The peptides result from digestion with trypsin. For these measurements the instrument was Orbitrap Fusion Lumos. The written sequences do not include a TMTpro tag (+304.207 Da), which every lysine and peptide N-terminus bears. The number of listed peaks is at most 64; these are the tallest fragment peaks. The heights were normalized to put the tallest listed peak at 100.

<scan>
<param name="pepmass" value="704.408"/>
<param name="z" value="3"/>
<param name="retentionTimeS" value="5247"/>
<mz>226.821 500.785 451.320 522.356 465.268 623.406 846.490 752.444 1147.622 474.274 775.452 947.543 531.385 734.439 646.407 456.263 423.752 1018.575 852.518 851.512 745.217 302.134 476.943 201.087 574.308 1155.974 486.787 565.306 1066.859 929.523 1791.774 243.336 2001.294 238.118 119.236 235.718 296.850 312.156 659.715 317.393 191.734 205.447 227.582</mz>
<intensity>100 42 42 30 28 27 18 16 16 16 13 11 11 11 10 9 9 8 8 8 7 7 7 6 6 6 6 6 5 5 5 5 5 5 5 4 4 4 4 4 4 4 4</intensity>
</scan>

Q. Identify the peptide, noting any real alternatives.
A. LIDQ[Deamidated]ATAEIVETAK
Est. probability: 99%
Not ruled out: none in contention

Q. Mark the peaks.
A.
| m/z | ion |
|---|---|
| 201.09 | internal Q[Deamidated]A |
| 302.13 | internal Q[Deamidated]AT |
| 451.32 | y1 |
| 522.36 | y2 |
| 531.39 | b2 |
| 623.41 | y3 |
| 646.41 | b3 |
| 734.44 | y4-H2O |
| 752.44 | y4 |
| 775.45 | b4 |
| 846.49 | b5 |
| 851.51 | y5 |
| 852.52 | y5 iso1 |
| 929.52 | b6-H2O |
| 947.54 | b6 |
| 1018.58 | b7 |
| 1147.62 | b8 |

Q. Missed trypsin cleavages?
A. No missed cleavages.

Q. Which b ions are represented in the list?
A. b2, b3, b4, b5, b6, b7 and b8.

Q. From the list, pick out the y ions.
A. y1, y2, y3, y4 and y5.

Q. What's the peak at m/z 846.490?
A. The annotation at m/z 846.490 is b5, which stands for the first 5 residues (LIDQA), charge 1+.